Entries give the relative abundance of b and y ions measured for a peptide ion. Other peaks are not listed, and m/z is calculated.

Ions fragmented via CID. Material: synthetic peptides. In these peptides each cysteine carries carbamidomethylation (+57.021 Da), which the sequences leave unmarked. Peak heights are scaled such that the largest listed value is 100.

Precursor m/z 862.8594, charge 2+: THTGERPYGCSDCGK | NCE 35
• 340.162 / 16 (b3)
• 364.165 / 73 (y3)
• 390.193 / 2 (b7++)
• 397.183 / 8 (b4)
• 479.192 / 9 (y4)
• 526.226 / 6 (b5)
• 566.224 / 20 (y5)
• 580.251 / 3 (b10++)
• 600.250 / 2 (y10++)
• 623.767 / 2 (b11++)
• 681.281 / 11 (b12++)
• 682.327 / 44 (b6)
• 693.282 / 3 (y12++)
• 726.255 / 10 (y6)
• 743.806 / 93 (y13++)
• 761.296 / 10 (b13++)
• 783.276 / 24 (y7)
• 789.807 / 36 (b14++)
• 812.336 / 18 (y14++)
• 942.443 / 17 (b8)
• 946.339 / 9 (y8)
• 999.464 / 8 (b9)
• 1043.392 / 53 (y9)
• 1159.495 / 7 (b10)
• 1199.493 / 26 (y10)
• 1246.527 / 4 (b11)
• 1328.536 / 2 (y11)
• 1361.554 / 100 (b12)
• 1385.557 / 28 (y12)
• 1486.605 / 43 (y13)
• 1521.585 / 5 (b13)
• 1578.606 / 3 (b14)

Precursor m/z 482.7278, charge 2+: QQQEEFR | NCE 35
• 175.119 / 38 (y1)
• 257.124 / 6 (b2)
• 290.640 / 6 (y4++)
• 322.187 / 69 (y2)
• 354.669 / 25 (y5++)
• 385.183 / 9 (b3)
• 418.698 / 22 (y6++)
• 451.230 / 100 (y3)
• 514.226 / 3 (b4)
• 580.273 / 38 (y4)
• 643.268 / 6 (b5)
• 708.331 / 22 (y5)
• 790.337 / 16 (b6)
• 836.390 / 6 (y6)

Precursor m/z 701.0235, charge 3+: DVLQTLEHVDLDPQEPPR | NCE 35
• 215.103 / 4 (b2)
• 272.172 / 1 (y2)
• 328.187 / 5 (b3)
• 362.193 / 83 (y6++)
• 369.224 / 57 (y3)
• 419.706 / 20 (y7++)
• 456.245 / 3 (b4)
• 468.743 / 5 (b8++)
• 476.248 / 5 (y8++)
• 498.267 / 14 (y4)
• 518.277 / 1 (b9++)
• 557.293 / 4 (b5)
• 575.791 / 33 (b10++)
• 583.296 / 8 (y10++)
• 626.326 / 10 (y5)
• 632.333 / 20 (b11++)
• 651.826 / 3 (y11++)
• 670.377 / 8 (b6)
• 689.846 / 27 (b12++)
• 716.347 / 10 (y12++)
• 723.378 / 69 (y6)
• 738.372 / 5 (b13++)
• 772.889 / 5 (y13++)
• 799.420 / 3 (b7)
• 802.402 / 9 (b14++)
• 823.413 / 18 (y14++)
• 838.405 / 29 (y7)
• 866.923 / 100 (b15++)
• 887.442 / 31 (y15++)
• 915.449 / 2 (b16++)
• 936.479 / 9 (b8)
• 943.984 / 57 (y16++)
• 951.489 / 9 (y8)
• 963.976 / 1 (b17++)
• 1035.547 / 6 (b9)
• 1066.516 / 4 (y9)
• 1150.574 / 16 (b10)
• 1165.585 / 2 (y10)
• 1263.658 / 16 (b11)
• 1378.685 / 32 (b12)

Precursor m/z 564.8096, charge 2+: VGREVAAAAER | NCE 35
• 175.119 / 26 (y1)
• 271.158 / 2 (b5++)
• 304.162 / 5 (y2)
• 313.198 / 19 (b3)
• 342.195 / 2 (b7++)
• 375.199 / 9 (y3)
• 377.714 / 2 (b8++)
• 408.714 / 3 (y8++)
• 413.233 / 2 (b9++)
• 442.241 / 18 (b4)
• 446.236 / 18 (y4)
• 477.754 / 4 (b10++)
• 486.765 / 17 (y9++)
• 515.275 / 15 (y10++)
• 517.273 / 35 (y5)
• 541.309 / 18 (b5)
• 588.310 / 57 (y6)
• 612.346 / 13 (b6)
• 683.383 / 20 (b7)
• 687.378 / 50 (y7)
• 754.421 / 38 (b8)
• 816.421 / 63 (y8)
• 825.458 / 40 (b9)
• 954.500 / 100 (b10)
• 972.522 / 15 (y9)

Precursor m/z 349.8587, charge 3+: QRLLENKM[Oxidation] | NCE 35
• 166.053 / 30 (y1)
• 256.171 / 30 (b4++)
• 320.692 / 50 (b5++)
• 325.663 / 10 (y5++)
• 382.205 / 20 (y6++)
• 398.251 / 40 (b3)
• 408.191 / 100 (y3)
• 441.761 / 40 (b7++)
• 460.255 / 10 (y7++)
• 511.335 / 20 (b4)
• 537.234 / 70 (y4)

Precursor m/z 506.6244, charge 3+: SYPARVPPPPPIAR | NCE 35
• 251.103 / 8 (b2)
• 325.703 / 1 (y6++)
• 374.229 / 1 (y7++)
• 386.211 / 4 (b7++)
• 422.756 / 17 (y8++)
• 434.737 / 8 (b8++)
• 456.293 / 2 (y4)
• 483.264 / 6 (b9++)
• 531.790 / 2 (b10++)
• 553.346 / 5 (y5)
• 585.859 / 2 (y11++)
• 634.385 / 100 (y12++)
• 650.398 / 4 (y6)
• 674.362 / 10 (b6)
• 747.451 / 3 (y7)

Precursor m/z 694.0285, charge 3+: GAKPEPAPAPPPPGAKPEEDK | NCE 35
• 262.140 / 3 (y2)
• 374.703 / 3 (b8++)
• 410.222 / 3 (b9++)
• 458.748 / 9 (b10++)
• 483.256 / 4 (b5)
• 485.746 / 2 (y9++)
• 507.274 / 10 (b11++)
• 534.272 / 24 (y10++)
• 555.801 / 3 (b12++)
• 580.309 / 1 (b6)
• 582.798 / 14 (y11++)
• 617.278 / 3 (y5)
• 631.325 / 100 (y12++)
• 651.346 / 17 (b7)
• 715.370 / 10 (y14++)
• 732.404 / 1 (b16++)
• 748.399 / 2 (b8)
• 799.415 / 18 (y16++)
• 819.436 / 76 (b9)
• 845.452 / 4 (b18++)
• 873.431 / 2 (y8)
• 909.973 / 16 (b19++)
• 912.462 / 68 (y18++)
• 916.489 / 7 (b10)
• 967.486 / 5 (b20++)
• 970.484 / 13 (y9)
• 976.510 / 2 (y19++)
• 1013.541 / 1 (b11)
• 1067.537 / 18 (y10)
• 1164.589 / 13 (y11)
• 1261.642 / 4 (y12)

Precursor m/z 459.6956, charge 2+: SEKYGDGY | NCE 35
• 182.081 / 23 (y1)
• 217.082 / 39 (b2)
• 239.103 / 10 (y2)
• 345.177 / 5 (b3)
• 354.130 / 7 (y3)
• 369.159 / 7 (b7++)
• 411.151 / 7 (y4)
• 416.180 / 3 (y7++)
• 508.240 / 7 (b4)
• 565.262 / 5 (b5)
• 574.214 / 19 (y5)
• 680.289 / 12 (b6)
• 702.309 / 100 (y6)
• 737.310 / 23 (b7)
• 831.352 / 3 (y7)

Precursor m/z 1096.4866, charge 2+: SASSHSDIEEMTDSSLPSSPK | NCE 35
• 331.198 / 3 (y3)
• 418.230 / 3 (y4)
• 470.199 / 10 (b5)
• 515.282 / 92 (y5)
• 557.231 / 11 (b6)
• 628.366 / 14 (y6)
• 672.258 / 29 (b7)
• 715.398 / 14 (y7)
• 739.291 / 6 (b14++)
• 785.342 / 43 (b8)
• 802.430 / 65 (y8)
• 839.349 / 2 (b16++)
• 914.385 / 42 (b9)
• 917.457 / 25 (y9)
• 930.420 / 28 (y17++)
• 931.391 / 1 (b18++)
• 973.936 / 10 (y18++)
• 974.907 / 1 (b19++)
• 1017.452 / 26 (y19++)
• 1018.505 / 58 (y10)
• 1023.434 / 1 (b20++)
• 1043.428 / 47 (b10)
• 1052.971 / 3 (y20++)
• 1149.546 / 49 (y11)
• 1174.468 / 45 (b11)
• 1275.516 / 13 (b12)
• 1278.588 / 69 (y12)
• 1390.543 / 60 (b13)
• 1407.631 / 100 (y13)
• 1477.575 / 13 (b14)
• 1520.715 / 43 (y14)
• 1564.607 / 14 (b15)
• 1635.742 / 34 (y15)
• 1677.691 / 86 (b16)
• 1722.774 / 65 (y16)
• 1774.744 / 3 (b17)
• 1859.833 / 2 (y17)
• 1861.776 / 5 (b18)
• 1948.808 / 14 (b19)

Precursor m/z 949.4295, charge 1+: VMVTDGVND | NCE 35
• 404.178 / 2 (y4)
• 431.232 / 2 (b4)
• 519.205 / 8 (y5)
• 546.259 / 19 (b5)
• 603.281 / 31 (b6)
• 620.252 / 28 (y6)
• 702.349 / 100 (b7)
• 719.321 / 24 (y7)
• 816.392 / 34 (b8)
• 850.361 / 2 (y8)

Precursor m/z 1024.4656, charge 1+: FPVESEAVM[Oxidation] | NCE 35
• 336.159 / 1 (y3)
• 344.197 / 3 (b3)
• 465.201 / 2 (y4)
• 473.239 / 14 (b4)
• 552.233 / 5 (y5)
• 560.271 / 7 (b5)
• 681.276 / 5 (y6)
• 689.314 / 23 (b6)
• 760.351 / 44 (b7)
• 780.344 / 1 (y7)
• 859.420 / 100 (b8)
• 877.397 / 3 (y8)

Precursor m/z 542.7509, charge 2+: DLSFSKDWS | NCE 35
• 229.118 / 13 (b2)
• 292.129 / 2 (y2)
• 316.150 / 100 (b3)
• 385.179 / 1 (y6++)
• 397.190 / 2 (b7++)
• 407.156 / 2 (y3)
• 428.695 / 1 (y7++)
• 463.219 / 3 (b4)
• 485.237 / 2 (y8++)
• 490.230 / 31 (b8++)
• 535.251 / 4 (y4)
• 622.283 / 14 (y5)
• 678.346 / 2 (b6)
• 769.352 / 13 (y6)
• 793.373 / 5 (b7)
• 856.384 / 32 (y7)
• 979.452 / 13 (b8)

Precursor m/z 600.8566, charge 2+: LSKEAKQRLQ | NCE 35
• 201.123 / 1 (b2)
• 260.160 / 3 (y2)
• 329.218 / 9 (b3)
• 372.230 / 1 (y6++)
• 416.262 / 21 (y3)
• 436.751 / 5 (y7++)
• 458.261 / 31 (b4)
• 471.280 / 17 (b8++)
• 500.799 / 67 (y8++)
• 527.822 / 52 (b9++)
• 529.298 / 18 (b5)
• 544.320 / 100 (y4)
• 657.393 / 11 (b6)
• 672.415 / 34 (y5)
• 743.452 / 65 (y6)
• 785.452 / 6 (b7)
• 872.495 / 49 (y7)
• 941.553 / 7 (b8)
• 1000.590 / 5 (y8)
• 1054.637 / 10 (b9)

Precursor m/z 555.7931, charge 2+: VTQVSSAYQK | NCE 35
• 201.123 / 8 (b2)
• 275.171 / 5 (y2)
• 298.656 / 1 (y5++)
• 329.182 / 23 (b3)
• 342.172 / 3 (y6++)
• 428.250 / 34 (b4)
• 438.235 / 25 (y3)
• 455.735 / 50 (y8++)
• 506.259 / 28 (y9++)
• 509.272 / 13 (y4)
• 515.282 / 11 (b5)
• 596.304 / 32 (y5)
• 602.314 / 4 (b6)
• 673.352 / 7 (b7)
• 683.336 / 100 (y6)
• 782.404 / 57 (y7)
• 836.415 / 6 (b8)
• 910.463 / 36 (y8)
• 964.473 / 10 (b9)
• 1011.511 / 2 (y9)